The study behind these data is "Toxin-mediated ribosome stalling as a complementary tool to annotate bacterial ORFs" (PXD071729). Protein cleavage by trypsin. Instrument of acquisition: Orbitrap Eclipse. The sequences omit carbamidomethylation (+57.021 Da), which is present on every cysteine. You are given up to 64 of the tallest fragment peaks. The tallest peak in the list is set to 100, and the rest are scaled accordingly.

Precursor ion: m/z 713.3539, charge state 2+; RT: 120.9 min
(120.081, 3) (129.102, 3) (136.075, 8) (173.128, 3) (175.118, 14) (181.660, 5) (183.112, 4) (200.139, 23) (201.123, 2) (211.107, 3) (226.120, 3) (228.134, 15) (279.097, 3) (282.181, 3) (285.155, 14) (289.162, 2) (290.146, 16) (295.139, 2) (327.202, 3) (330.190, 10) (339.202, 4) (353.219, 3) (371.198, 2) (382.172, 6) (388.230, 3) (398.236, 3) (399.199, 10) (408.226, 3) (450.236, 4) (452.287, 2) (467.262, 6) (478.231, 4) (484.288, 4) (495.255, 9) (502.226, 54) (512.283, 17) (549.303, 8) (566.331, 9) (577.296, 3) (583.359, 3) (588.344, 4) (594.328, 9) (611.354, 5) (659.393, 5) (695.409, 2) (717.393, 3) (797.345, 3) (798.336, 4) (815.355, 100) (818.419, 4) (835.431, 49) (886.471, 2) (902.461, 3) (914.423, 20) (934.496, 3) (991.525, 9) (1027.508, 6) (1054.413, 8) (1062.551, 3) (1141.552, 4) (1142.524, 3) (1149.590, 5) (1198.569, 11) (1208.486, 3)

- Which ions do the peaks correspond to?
  y1 175.12, y2 290.15, y4 502.23, y7 815.36, y8 914.42, y9 1027.51, y10 1141.55, y11 1198.57, b2 228.13, b3 285.16, b4 399.20, b5 512.28, b6 611.35, y7-18 797.35, y7-17 798.34, b2-17 211.11, b4-17 382.17, b5-17 495.26, b6-17 594.33, a2 200.14, a5 484.29, a6 583.36, int. NLV 327.20

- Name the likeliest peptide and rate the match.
  1. NLGNLVPTDPDDR	99%

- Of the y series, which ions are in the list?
  y1, y2, y4, y7, y8, y9, y10 and y11.